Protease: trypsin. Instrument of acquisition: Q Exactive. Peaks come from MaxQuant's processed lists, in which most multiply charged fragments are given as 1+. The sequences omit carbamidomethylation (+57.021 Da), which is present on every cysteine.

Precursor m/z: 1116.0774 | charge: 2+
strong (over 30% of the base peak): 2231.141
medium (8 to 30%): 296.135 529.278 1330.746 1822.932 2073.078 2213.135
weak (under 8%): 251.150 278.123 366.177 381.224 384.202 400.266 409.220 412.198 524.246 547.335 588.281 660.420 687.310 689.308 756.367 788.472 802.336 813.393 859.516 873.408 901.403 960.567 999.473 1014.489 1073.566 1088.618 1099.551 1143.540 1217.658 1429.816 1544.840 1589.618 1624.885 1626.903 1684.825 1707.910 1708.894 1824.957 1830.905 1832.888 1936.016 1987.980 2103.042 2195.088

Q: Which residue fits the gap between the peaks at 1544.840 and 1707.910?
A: Observed difference: 163.070. Matching residue: tyrosine (Y). Residue mass: 163.063.

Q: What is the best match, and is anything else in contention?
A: TGHIDYDVLEQTAQLFRPK (prob. 0.99)

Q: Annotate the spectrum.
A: 400.266 y3, 547.335 y4, 660.420 y5, 788.472 y6, 859.516 y7, 960.567 y8, 1088.618 y9, 1217.658 y10, 1330.746 y11, 1429.816 y12, 1544.840 y13, 1707.910 y14, 1822.932 y15, 1936.016 y16, 2073.078 y17, 296.135 b3, 409.220 b4, 524.246 b5, 687.310 b6, 802.336 b7, 901.403 b8, 1014.489 b9, 1143.540 b10, 1684.825 b15, 1987.980 b17, 278.123 b3-H2O, 381.224 a4, 873.408 a8, 2231.141 parent, 251.150 int. HI, 366.177 int. HID